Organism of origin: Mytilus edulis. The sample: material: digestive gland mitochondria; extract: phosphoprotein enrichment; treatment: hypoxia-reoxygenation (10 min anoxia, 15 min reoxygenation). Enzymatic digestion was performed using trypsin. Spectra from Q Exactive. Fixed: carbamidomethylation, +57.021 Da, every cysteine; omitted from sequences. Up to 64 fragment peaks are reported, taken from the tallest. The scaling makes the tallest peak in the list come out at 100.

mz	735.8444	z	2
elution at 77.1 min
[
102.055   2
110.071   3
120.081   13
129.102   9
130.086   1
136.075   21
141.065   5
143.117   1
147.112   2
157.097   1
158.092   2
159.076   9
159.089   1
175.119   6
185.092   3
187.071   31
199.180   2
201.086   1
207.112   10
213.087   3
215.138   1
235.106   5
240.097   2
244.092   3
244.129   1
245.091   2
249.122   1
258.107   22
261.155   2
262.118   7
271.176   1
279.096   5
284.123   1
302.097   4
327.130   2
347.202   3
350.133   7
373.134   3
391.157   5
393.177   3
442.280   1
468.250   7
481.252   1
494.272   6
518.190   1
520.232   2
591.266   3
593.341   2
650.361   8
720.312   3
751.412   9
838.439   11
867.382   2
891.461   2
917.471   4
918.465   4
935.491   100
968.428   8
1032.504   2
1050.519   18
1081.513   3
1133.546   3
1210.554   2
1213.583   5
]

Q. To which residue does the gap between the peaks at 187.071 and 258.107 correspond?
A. The observed gap, 71.036, agrees with the residue mass of alanine (A), 71.037.

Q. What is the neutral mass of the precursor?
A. 1469.674 Da; that is (m/z − 1.00728) times 2.

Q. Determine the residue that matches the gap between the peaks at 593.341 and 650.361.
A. The step is 57.020; glycine (G) has residue mass 57.021 and matches it.

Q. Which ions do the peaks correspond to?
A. [(102.055, "immonium E"), (120.081, "immonium F"), (129.102, "GV-CO internal"), (136.075, "immonium Y"), (157.097, "GV internal"), (158.092, "y1-NH3"), (159.076, "a2"), (175.119, "y1"), (185.092, "PS internal"), (187.071, "b2"), (201.086, "EA internal"), (207.112, "AY-CO internal"), (213.087, "DP internal"), (235.106, "AY internal"), (240.097, "b3-H2O"), (249.122, "FT internal"), (258.107, "b3"), (279.096, "YD internal"), (347.202, "y3"), (350.133, "AYD internal"), (468.250, "y9++"), (494.272, "y4"), (518.190, "b5-H2O"), (593.341, "y5"), (650.361, "y6"), (751.412, "y7"), (838.439, "y8"), (918.465, "y9-NH3"), (935.491, "y9"), (1032.504, "y10-H2O"), (1050.519, "y10"), (1213.583, "y11")]

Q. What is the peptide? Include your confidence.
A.
- GEAYDPSTGVFTAR (99%)

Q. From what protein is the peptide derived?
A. C1q domain-containing protein (MEDL_44965, A0A8S3TFF3), residues 77 to 90; the same sequence is also encoded elsewhere (other genes: 2).

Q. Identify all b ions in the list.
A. b2 and b3.

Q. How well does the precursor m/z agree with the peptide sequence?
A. Referenced to the computed m/z of 735.8466, the error is -3.0 ppm.

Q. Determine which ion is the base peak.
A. mz=935.491; ion=y9; description=the last 9 residues (PSTGVFTAR), charge 1+